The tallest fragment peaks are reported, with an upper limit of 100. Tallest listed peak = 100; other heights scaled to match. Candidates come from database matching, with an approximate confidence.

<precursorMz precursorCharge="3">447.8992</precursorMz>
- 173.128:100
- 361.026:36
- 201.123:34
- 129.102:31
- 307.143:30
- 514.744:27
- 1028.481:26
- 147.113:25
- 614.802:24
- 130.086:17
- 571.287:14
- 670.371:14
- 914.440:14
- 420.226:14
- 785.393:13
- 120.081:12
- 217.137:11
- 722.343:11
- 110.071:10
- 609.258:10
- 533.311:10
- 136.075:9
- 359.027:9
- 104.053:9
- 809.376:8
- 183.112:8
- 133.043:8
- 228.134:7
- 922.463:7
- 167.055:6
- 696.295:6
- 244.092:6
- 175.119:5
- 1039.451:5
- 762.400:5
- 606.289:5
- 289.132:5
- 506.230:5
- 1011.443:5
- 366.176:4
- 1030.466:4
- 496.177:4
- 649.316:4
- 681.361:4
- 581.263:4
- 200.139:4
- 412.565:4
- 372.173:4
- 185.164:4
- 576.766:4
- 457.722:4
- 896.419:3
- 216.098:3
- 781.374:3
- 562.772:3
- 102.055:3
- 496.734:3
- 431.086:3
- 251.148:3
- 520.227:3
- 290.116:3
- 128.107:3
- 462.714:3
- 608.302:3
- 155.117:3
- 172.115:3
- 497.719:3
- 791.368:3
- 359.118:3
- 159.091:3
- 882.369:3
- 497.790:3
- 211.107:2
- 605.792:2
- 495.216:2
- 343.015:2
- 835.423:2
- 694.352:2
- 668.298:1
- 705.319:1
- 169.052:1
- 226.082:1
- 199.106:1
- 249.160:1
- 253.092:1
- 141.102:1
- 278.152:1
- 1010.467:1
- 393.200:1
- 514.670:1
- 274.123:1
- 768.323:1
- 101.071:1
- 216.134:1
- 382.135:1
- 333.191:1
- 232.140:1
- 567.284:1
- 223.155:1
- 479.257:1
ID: ISLNEDHLLC[Carbamidomethyl]K
Confidence in the match: 0.99
Alternative assignments: none close
Elemental formula: C57H96N16O19S; Intensity explained: 69%; Protein: Dynein axonemal intermediate chain 3 (DNAI3, Q8IWG1); Residues: 583-593; Taxon: Homo sapiens; Measured neutral mass: 1340.676 Da; Stretches of unproven order: none
Peak labels:
ion	m/z
E immonium	102.055
H immonium	110.071
y1-18	129.102
y1-17	130.086
C(cam) immonium	133.043
y1	147.113
a2	173.128
b2-18	183.112
internal-LN-28	200.139
b2	201.123
internal-NE-28	216.098
internal-HL-28	223.155
internal-NE-18	226.082
internal-LN	228.134
internal-NE	244.092
internal-HL	251.148
internal-DH	253.092
internal-LC[Carbamidomethyl]	274.123
y2-18	289.132
y2-17	290.116
y2	307.143
internal-NED	359.118
internal-DHL	366.176
internal-EDH	382.135
y6(2+)	393.200
y3	420.226
y7(2+)	457.722
internal-DHLL	479.257
internal-EDHL	495.216
internal-NEDH	496.177
y8-17(2+)	506.230
y8(2+)	514.744
y4	533.311
y9-17(2+)	562.772
y9(2+)	571.287
y10-18(2+)	605.792
y10-17(2+)	606.289
y10(2+)	614.802
y5	670.371
y6	785.393
b7-18	791.368
b7	809.376
y7-18	896.419
y7	914.440
b8	922.463
y8-18	1010.467
y8	1028.481

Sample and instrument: The sample originates from Homo sapiens. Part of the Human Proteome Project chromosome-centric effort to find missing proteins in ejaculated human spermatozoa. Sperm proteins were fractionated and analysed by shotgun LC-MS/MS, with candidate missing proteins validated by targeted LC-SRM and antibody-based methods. Conditions of this sample: material: ejaculated spermatozoa. The proteins underwent trypsin digestion. The method of fragmentation was HCD.